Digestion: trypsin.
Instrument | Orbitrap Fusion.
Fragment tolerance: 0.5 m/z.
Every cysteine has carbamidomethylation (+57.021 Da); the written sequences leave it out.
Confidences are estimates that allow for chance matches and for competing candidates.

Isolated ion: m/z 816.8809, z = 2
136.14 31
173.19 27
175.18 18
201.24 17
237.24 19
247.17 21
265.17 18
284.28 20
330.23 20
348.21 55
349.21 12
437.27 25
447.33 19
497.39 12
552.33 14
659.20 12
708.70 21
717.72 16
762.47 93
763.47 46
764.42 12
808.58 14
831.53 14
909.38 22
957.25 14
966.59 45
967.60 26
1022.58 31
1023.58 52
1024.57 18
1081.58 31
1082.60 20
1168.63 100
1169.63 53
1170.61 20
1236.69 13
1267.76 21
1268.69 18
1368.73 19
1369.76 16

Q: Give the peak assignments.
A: y1 175.18, y3 437.27, y6 762.47, y7 909.38, y8 966.59, y9 1081.58, y10 1168.63, y11 1267.76, y12 1368.73, b2 265.17, b2-H2O 247.17, b3-H2O 348.21, b4-H2O 447.33, a2 237.24, y4 or b5 552.33, y6 iso1 763.47, y8 iso1 967.60, y9 iso1 1082.60, y10 iso1 1169.63, y11 iso1 1268.69, y12 iso1 1369.76

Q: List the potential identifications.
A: YTTVSDGFPLDFDR, probability 99%